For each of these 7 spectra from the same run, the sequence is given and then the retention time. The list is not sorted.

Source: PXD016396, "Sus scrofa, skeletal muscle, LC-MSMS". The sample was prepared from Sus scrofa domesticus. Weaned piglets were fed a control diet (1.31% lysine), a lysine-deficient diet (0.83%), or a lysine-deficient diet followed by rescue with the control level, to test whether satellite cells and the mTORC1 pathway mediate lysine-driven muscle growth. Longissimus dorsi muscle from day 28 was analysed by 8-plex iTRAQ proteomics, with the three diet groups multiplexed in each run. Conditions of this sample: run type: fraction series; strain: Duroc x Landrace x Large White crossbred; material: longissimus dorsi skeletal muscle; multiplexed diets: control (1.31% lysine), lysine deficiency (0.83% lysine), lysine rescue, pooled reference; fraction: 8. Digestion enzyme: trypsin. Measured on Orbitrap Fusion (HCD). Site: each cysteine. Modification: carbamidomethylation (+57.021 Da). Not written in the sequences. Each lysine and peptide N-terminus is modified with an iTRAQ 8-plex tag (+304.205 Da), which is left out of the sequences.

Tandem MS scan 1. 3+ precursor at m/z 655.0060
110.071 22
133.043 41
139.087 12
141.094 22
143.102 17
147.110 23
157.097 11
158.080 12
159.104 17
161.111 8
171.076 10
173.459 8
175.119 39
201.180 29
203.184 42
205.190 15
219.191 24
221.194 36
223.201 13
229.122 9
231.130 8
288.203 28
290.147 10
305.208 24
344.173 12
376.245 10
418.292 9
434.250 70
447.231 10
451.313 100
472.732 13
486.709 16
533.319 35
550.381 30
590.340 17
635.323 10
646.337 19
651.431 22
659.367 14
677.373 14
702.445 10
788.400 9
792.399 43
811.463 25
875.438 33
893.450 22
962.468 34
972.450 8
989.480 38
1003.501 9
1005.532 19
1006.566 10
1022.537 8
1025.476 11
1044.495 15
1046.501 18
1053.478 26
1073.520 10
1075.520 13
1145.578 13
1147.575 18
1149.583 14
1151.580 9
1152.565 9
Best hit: EVGSDTCVCTVK - 99%
Ions assigned:
ion	m/z
y1 +K	451.313
y2 +V	550.381
y3 +T	651.431
y4 +C	811.463
b1 +E	434.250
b2 +V	533.319
b3 +G	590.340
b4 +S	677.373
b5 +D	792.399
b6 +T	893.450
b7 +C	1053.478
b4-H2O	659.367
b6-H2O	875.438
a7	1025.476
imm C(cam)	133.043
tR = 33.3 min

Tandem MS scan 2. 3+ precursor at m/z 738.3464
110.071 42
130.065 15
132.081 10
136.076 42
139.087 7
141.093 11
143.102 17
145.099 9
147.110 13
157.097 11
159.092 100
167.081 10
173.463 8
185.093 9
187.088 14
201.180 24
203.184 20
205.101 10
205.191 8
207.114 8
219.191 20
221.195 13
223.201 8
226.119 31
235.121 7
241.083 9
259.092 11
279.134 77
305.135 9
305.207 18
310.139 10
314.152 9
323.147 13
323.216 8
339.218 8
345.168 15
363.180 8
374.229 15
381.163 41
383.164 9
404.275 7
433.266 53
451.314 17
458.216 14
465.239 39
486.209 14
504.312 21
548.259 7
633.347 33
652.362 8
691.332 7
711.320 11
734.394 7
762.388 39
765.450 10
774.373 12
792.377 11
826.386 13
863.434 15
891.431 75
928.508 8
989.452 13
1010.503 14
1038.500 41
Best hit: QAEEEFWYGQHPQPY - 99%
Ions assigned:
ion	m/z
y2 +PY	279.134
y7	826.386
y8 +Y	989.452
b1 +Q	433.266
b2 +A	504.312
b3 +E	633.347
b4 +E	762.388
b5 +E	891.431
b6 +F	1038.500
a4	734.394
a5	863.434
a6	1010.503
int(PQ)	226.119
int(EE-H2O)	241.083
int(EE)	259.092
int(GQH)	323.147
int(YGQH)	486.209
imm H	110.071
imm Y	136.076
imm W	159.092
tR = 57.3 min

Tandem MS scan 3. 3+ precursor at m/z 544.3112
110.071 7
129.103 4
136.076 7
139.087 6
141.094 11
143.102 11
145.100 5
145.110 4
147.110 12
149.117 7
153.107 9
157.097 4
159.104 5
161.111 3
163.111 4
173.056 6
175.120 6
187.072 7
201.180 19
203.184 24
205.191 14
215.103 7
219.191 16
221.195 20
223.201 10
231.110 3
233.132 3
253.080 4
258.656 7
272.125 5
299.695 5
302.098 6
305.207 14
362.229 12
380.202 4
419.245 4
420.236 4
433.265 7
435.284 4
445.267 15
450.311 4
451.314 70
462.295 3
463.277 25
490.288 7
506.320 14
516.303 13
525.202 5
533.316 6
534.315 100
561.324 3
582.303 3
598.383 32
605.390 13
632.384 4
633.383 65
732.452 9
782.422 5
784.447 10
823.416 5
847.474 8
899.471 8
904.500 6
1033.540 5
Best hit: GTAVVN(+0.98)GEFK - 99%
Ions assigned:
ion	m/z
y1 +K	451.314
y2 +F	598.383
y2++	299.695
y4 +GE	784.447
y5 +N(+0.98)	899.471
b1 +G	362.229
b2 +T	463.277
b3 +A	534.315
b4 +V	633.383
b5 +V	732.452
b6 +N(+0.98)	847.474
b7 +G	904.500
b8 +E	1033.540
b2-H2O	445.267
b3-H2O	516.303
a2	435.284
a3	506.320
a4	605.390
int(N(+0.98)G)	173.056
int(GE)	187.072
int(VN(+0.98))	215.103
int(VN(+0.98)G)	272.125
int(N(+0.98)GE)	302.098
tR = 40.7 min

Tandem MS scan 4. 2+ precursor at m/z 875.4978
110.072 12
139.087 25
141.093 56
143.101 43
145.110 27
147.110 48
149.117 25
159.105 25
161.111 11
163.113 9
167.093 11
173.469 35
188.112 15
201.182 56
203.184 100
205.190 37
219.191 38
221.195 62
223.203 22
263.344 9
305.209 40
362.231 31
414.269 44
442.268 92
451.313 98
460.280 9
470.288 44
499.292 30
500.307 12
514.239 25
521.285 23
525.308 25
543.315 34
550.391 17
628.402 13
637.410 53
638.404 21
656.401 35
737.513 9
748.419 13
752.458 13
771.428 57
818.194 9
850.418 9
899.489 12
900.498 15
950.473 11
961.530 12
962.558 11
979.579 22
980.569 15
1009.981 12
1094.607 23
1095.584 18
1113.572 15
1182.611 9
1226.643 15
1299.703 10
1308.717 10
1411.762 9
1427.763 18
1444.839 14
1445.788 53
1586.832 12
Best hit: HTLN(+0.98)QVDSVK - 99%
Ions assigned:
ion	m/z
y1 +K	451.313
y2 +V	550.391
y3 +S	637.410
y4 +D	752.458
y6 +QV	979.579
y7 +N(+0.98)	1094.607
y9 +TL	1308.717
b1 +H	442.268
b2 +T	543.315
b3 +L	656.401
b4 +N(+0.98)	771.428
b5 +Q	899.489
b7 +VD	1113.572
b9 +SV	1299.703
y6-NH3	962.558
b2-H2O	525.308
b3-H2O	638.404
b7-H2O	1095.584
b8-H2O	1182.611
a1	414.269
a3	628.402
imm H	110.072
cleaved tag	305.209
tR = 27.2 min

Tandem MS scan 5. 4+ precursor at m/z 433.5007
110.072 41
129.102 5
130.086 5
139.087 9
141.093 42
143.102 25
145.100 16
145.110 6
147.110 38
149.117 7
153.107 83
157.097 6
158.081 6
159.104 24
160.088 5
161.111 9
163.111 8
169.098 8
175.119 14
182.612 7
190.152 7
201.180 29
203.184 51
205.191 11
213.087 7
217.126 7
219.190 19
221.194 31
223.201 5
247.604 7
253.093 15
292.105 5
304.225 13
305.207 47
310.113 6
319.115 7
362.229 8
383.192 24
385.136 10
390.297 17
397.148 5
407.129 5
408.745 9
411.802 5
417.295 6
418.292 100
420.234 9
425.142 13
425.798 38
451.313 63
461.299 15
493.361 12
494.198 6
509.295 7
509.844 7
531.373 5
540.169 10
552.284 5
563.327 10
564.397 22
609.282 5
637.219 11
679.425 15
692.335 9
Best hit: ILPDGDHDLK - 99%
Ions assigned:
ion	m/z
y1 +K	451.313
y2 +L	564.397
y3 +D	679.425
y4++ +H	408.745
y7++ +DGD	552.284
b1 +I	418.292
b2 +L	531.373
a1	390.297
int(GDH)	310.113
int(PDGDHD)	637.219
imm H	110.072
cleaved tag	305.207
tR = 40.0 min

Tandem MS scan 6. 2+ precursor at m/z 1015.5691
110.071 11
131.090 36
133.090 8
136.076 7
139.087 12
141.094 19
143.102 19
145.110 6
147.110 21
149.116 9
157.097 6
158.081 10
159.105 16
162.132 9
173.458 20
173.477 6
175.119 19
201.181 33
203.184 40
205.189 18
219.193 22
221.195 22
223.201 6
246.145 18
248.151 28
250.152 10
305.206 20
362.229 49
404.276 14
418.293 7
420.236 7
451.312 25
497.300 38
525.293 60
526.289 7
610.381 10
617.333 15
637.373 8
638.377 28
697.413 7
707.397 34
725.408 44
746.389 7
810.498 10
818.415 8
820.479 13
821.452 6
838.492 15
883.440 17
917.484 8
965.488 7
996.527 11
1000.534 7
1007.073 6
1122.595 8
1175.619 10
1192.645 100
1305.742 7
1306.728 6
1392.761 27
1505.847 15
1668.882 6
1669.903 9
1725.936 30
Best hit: GYISIPVIHEQNVTR - 99%
Ions assigned:
ion	m/z
y1 +R	175.119
y5	617.333
y6 +E	746.389
y7 +H	883.440
y8 +I	996.527
y10 +PV	1192.645
y11 +I	1305.742
y12 +S	1392.761
y13 +I	1505.847
y14 +Y	1668.882
b1 +G	362.229
b2 +Y	525.293
b3 +I	638.377
b4 +S	725.408
b5 +I	838.492
b10++	707.397
y10-NH3	1175.619
b5-H2O	820.479
a2	497.300
a3	610.381
a4	697.413
a5	810.498
precursor-NH3++	1007.073
imm H	110.071
imm Y	136.076
tR = 49.7 min

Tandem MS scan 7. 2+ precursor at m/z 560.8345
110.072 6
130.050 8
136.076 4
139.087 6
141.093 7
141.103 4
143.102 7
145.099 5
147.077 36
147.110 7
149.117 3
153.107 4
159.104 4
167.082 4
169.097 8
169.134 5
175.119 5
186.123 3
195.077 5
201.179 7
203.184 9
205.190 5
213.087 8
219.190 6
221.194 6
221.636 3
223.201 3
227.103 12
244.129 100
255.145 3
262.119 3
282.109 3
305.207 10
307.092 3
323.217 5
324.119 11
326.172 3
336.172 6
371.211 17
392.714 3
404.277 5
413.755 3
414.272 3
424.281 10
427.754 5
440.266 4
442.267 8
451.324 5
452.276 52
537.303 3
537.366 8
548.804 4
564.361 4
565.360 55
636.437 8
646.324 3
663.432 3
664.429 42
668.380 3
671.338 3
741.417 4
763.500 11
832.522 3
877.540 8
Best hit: FLVVNPQ - 95%
Ions assigned:
ion	m/z
y1 +Q	147.077
y2 +P	244.129
b1 +F	452.276
b2 +L	565.360
b3 +V	664.429
b4 +V	763.500
b5 +N	877.540
y1-NH3	130.050
y2-NH3	227.103
a1	424.281
a2	537.366
a3	636.437
tR = 59.8 min